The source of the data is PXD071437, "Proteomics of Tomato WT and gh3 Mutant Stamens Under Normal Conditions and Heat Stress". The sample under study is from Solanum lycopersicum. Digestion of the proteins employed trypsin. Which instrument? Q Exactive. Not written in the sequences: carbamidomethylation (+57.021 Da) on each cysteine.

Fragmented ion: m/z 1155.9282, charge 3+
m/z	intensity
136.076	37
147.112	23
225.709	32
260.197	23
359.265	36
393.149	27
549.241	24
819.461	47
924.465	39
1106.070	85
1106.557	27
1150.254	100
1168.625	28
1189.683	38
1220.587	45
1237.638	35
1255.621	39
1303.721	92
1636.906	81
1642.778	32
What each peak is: 147.11 is y(1) +K; 260.20 is y(2) +L; 359.27 is y(3) +V; 1189.68 is y(11); 1303.72 is y(12) +N; 1636.91 is y(15) +PHV; 1106.07 is y(21) 2+; 393.15 is b(4)-NH3; 549.24 is b(6)-NH3; 924.47 is b(9)-NH3; 1237.64 is b(12)-H2O; 1150.25 is precursor-NH3 3+; 136.08 is imm. Y
Best hit: QSGHGVYIVNLSPGSMMAPHVNPTAIEYGVVLK
Assignment confidence: fairly high
Mods: none | Monoisotopic mass: 3464.7585 Da | Mass error: +1.2 ppm | Bonds covered: 7 of 32 | Species: Solanum lycopersicum | Measured neutral mass: 3464.763 Da | Order not fixed by the main ion series: Q1-S12, P13-A18, P19-V21, P23-V30